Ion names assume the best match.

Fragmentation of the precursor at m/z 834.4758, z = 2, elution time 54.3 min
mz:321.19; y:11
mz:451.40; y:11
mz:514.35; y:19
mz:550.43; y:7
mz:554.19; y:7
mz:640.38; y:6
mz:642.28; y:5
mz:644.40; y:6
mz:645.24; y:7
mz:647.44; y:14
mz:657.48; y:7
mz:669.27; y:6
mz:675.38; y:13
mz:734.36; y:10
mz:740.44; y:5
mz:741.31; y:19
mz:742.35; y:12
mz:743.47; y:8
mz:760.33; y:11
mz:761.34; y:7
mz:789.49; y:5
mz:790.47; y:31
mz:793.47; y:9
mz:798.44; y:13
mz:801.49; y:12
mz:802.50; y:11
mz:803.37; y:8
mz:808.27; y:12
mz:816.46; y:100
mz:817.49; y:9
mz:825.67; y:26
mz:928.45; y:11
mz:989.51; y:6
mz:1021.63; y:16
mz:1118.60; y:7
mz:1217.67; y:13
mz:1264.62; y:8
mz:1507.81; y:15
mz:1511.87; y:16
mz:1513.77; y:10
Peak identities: y1 at 451.40; b2-H2O at 514.35; y2 at 550.43; b3 at 647.44; y4-H2O at 790.47; precursor-H2O 2+ at 825.67; b6 at 989.51; y6 at 1021.63; b8 at 1217.67; y8 at 1264.62
Proposed sequence: (+304.21)-VQDNVEEVK(+304.21) (very high)
Modifications: a TMTpro tag on the N-terminus and a TMTpro tag on K9 | Formula: C60[13C]14H124N14[15N]4O24 | Theoretical neutral mass: 1666.9387 Da | Precursor error: -1.0 ppm | Source protein: Syntaxin-1A (Syx1A, Q24547) | Species: Drosophila melanogaster | Precursor neutral mass: 1666.937 Da | Order not shown by the fragments: Q2-D3, N4-E6

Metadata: Organism(s): Drosophila melanogaster. The study maps proteins in proximity to the receptor tyrosine kinase Alk in the Drosophila larval brain by in vivo proximity labelling with BirA*, TurboID and miniTurbo fused to endogenous Alk via CRISPR/Cas9 knock-in. Biotinylated proteins were enriched on streptavidin and quantified by multiplexed TMTpro LC-MS/MS against control brains. Recorded for this sample: material: larval brain; extract: streptavidin pull-down of biotinylated proteins. The protease used was trypsin. MS/MS on Orbitrap Fusion Lumos, fragmentation by CID. Low-resolution MS/MS; allow 0.5 m/z on fragment masses.